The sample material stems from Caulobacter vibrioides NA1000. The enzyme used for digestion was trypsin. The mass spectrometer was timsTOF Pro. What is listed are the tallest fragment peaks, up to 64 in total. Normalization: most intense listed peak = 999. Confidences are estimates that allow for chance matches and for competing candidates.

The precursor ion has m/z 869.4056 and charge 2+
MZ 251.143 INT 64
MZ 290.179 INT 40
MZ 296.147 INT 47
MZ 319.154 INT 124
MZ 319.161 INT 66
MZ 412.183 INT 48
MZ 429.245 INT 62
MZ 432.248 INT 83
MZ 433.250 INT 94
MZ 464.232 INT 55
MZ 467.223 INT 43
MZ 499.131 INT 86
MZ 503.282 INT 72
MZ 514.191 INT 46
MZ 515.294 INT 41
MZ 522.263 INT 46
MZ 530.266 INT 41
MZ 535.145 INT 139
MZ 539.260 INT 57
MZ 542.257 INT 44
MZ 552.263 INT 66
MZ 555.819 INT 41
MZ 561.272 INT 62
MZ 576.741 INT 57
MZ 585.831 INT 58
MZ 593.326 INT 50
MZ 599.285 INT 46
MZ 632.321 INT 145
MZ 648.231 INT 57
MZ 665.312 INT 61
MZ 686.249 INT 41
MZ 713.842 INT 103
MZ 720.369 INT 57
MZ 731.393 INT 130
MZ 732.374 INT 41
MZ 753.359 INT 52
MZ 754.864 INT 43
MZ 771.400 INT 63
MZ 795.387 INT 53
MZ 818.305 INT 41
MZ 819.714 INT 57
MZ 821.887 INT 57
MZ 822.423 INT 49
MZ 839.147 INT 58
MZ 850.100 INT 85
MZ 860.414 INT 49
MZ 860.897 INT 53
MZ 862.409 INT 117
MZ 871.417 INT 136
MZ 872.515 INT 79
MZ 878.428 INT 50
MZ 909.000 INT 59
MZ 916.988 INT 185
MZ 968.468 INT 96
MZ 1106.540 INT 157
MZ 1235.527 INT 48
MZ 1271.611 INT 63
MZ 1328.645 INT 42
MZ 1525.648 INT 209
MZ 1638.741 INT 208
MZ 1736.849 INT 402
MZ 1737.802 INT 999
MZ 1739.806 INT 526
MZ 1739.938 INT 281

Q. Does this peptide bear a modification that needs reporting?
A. Yes, deamidation on N3, carbamidomethylation on C5 and oxidation on M9.

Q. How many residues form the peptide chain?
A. The peptide is 16 residues long.

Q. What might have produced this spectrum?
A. VIN[+0.9840]GC[+57.0215]SDLM[+15.9949]VEALGDK [almost certain]

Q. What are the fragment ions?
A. 319.161 y(3), 432.248 y(4), 503.282 y(5), 632.321 y(6), 731.393 y(7), 860.897 p-NH3^2+, 878.428 y(8), 1106.540 y(10), 1235.527 b(11), 1525.648 y(14), 1638.741 y(15), 1737.802 p